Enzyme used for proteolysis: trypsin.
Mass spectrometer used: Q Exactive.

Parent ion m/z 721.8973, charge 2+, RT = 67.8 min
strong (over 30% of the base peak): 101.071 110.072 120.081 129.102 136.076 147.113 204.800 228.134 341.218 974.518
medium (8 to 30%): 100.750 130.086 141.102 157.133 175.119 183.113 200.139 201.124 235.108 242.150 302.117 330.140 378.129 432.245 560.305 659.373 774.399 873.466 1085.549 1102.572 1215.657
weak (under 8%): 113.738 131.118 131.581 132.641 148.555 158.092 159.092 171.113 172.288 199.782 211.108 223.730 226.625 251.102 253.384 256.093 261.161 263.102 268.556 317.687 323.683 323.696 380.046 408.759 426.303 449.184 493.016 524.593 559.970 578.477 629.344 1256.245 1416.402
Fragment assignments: {"147.113": "y1", "560.305": "y5", "659.373": "y6", "774.399": "y7", "873.466": "y8", "974.518": "y9", "1102.572": "y10", "1215.657": "y11", "228.134": "b2", "341.218": "b3", "129.102": "y1-H2O", "130.086": "y1-NH3", "1085.549": "y10-NH3", "211.108": "b2-NH3", "200.139": "a2", "101.071": "imm. Q"}
Interpretation: INLQTVDVGNLEK
Chance of being right: 0.99
Modifications: none
Formula: C62H107N17O22
Calculated mass: 1441.7777 Da
Precursor mass error: +1.7 ppm
Explained intensity: 41%
Cleavages seen: 8 of 12
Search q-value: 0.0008
Precursor neutral mass: 1441.780 Da
Order taken from the database: I1-N2, G9-E12